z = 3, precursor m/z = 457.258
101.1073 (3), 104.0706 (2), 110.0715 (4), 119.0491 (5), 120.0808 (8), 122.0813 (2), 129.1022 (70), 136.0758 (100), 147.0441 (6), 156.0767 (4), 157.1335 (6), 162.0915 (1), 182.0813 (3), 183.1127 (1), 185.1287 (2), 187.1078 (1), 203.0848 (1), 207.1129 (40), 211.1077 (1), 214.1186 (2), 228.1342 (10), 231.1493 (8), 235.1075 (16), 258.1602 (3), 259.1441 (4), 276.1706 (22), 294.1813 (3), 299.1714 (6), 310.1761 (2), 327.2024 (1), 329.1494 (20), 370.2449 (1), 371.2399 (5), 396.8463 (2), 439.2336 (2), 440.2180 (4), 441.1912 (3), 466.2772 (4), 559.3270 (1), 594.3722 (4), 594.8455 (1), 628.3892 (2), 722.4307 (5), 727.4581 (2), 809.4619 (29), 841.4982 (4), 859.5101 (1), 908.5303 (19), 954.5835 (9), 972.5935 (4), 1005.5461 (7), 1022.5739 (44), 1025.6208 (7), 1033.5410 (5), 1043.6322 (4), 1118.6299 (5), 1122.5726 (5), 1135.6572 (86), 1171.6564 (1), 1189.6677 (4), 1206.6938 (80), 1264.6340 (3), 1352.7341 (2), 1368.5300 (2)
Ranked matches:
1. YAINVSQKRKY | near certain, 99%
Modifications: none; Formula: C62H100N18O17; Precursor neutral mass: 1368.752 Da
Marked peaks:
101.1073 3 immonium K
104.0706 2 none
110.0715 4 none
119.0491 5 none
120.0808 8 none
122.0813 2 none
129.1022 70 none
136.0758 100 immonium Y
147.0441 6 none
156.0767 4 none
157.1335 6 int(AI-CO)
162.0915 1 none
182.0813 3 y1
183.1127 1 none
185.1287 2 int(AI)
187.1078 1 int(VS)
203.0848 1 none
207.1129 40 a2
211.1077 1 none
214.1186 2 int(NV)
228.1342 10 int(IN)
231.1493 8 none
235.1075 16 b2
258.1602 3 none
259.1441 4 none
276.1706 22 none
294.1813 3 none
299.1714 6 int(AIN)
310.1761 2 y2
327.2024 1 int(INV)
329.1494 20 none
370.2449 1 none
371.2399 5 none
396.8463 2 none
439.2336 2 none
440.2180 4 none
441.1912 3 none
466.2772 4 y3
559.3270 1 y9-H2O++
594.3722 4 y4
594.8455 1 b10++
628.3892 2 none
722.4307 5 y5
727.4581 2 none
809.4619 29 y6
841.4982 4 none
859.5101 1 none
908.5303 19 y7
954.5835 9 none
972.5935 4 none
1005.5461 7 y8-NH3
1022.5739 44 y8
1025.6208 7 none
1033.5410 5 none
1043.6322 4 none
1118.6299 5 y9-NH3
1122.5726 5 none
1135.6572 86 y9
1171.6564 1 b10-NH3
1189.6677 4 y10-NH3
1206.6938 80 y10
1264.6340 3 none
1352.7341 2 none
1368.5300 2 none

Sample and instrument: Species in the dataset: Homo sapiens and Human immunodeficiency virus 1. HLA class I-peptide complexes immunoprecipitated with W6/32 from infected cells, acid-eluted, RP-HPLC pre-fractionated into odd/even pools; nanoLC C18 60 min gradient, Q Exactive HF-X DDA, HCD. The sample: strain: CD4.221-C*12:02; material: B lymphoblastoid cells; treatment: HIV-1 NL4-3 PolV472A infection; genotype: virus Pol V472A mutant; time: 3 days post infection; extract: HLA class I peptides (W6/32 immunoprecipitation); fraction: odd fraction pool. The peptides were measured without protease digestion.